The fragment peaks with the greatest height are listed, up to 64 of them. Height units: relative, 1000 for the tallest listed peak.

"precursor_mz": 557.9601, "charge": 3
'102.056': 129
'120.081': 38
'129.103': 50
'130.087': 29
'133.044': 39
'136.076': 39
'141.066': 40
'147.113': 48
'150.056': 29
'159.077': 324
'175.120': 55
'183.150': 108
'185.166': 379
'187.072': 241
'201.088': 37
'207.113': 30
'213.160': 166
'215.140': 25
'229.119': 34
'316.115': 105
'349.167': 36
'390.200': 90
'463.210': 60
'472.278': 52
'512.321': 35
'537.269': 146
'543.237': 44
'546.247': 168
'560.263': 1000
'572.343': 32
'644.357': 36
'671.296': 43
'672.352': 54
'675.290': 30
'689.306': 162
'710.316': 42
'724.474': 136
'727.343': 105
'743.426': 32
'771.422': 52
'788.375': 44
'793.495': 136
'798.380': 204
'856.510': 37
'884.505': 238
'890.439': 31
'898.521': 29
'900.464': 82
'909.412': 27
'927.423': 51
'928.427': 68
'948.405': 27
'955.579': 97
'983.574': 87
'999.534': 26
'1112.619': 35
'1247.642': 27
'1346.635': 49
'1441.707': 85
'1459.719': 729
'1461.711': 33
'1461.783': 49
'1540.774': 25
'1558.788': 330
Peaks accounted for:
102.056: immonium E
133.044: immonium C(cam)
175.120: y1
185.166: a2
213.160: b2
229.119: internal VE
349.167: y2
463.210: y3
512.321: internal LRLE
543.237: y4-NH3
560.263: y4
671.296: y5-H2O
689.306: y5
724.474: b6
788.375: y6
856.510: a7
884.505: b7
948.405: y7
955.579: a8
983.574: b8
1112.619: b9
1346.635: y10
1441.707: y11-H2O
1459.719: y11
1540.774: y12-H2O
1558.788: y12
Putative peptide: IVLRLEC(+57.02)VEPNC(+71.04)R (highly likely)
Monoisotopic mass: 1670.8596 Da
Measured neutral mass: 1670.858 Da

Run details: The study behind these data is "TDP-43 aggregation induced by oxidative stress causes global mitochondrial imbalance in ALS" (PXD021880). The sample originates from Mus musculus. Proteins were subjected to digestion with trypsin. Analysis was carried out on Q Exactive HF. Charge deconvolution was applied to those fragments whose charge was readable.